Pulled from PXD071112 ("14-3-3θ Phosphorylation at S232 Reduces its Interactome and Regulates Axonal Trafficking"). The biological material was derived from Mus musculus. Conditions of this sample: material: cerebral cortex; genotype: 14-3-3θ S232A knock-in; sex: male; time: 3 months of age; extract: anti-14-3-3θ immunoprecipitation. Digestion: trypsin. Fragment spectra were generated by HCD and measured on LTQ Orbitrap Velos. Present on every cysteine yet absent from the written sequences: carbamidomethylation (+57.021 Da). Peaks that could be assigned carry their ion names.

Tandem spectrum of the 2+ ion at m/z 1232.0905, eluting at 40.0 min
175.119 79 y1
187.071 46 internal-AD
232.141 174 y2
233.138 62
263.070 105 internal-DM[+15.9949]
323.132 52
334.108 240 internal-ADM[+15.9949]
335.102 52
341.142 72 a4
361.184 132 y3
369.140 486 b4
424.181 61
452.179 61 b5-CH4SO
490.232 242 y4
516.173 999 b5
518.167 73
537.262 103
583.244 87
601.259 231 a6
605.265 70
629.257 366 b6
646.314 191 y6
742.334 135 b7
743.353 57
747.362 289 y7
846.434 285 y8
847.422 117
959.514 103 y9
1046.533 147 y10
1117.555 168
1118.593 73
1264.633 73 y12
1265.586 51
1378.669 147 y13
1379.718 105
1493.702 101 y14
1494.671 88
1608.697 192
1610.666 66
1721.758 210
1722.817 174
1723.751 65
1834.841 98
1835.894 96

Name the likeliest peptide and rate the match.
1. [-17.0265]-QAADM[+15.9949]ILLDDNFASIVTGVEEGR (0.99)

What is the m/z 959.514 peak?
Ion y9 is the peak at m/z 959.514: the last 9 residues (IVTGVEEGR), charge 1+.

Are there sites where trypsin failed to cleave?
The peptide contains none.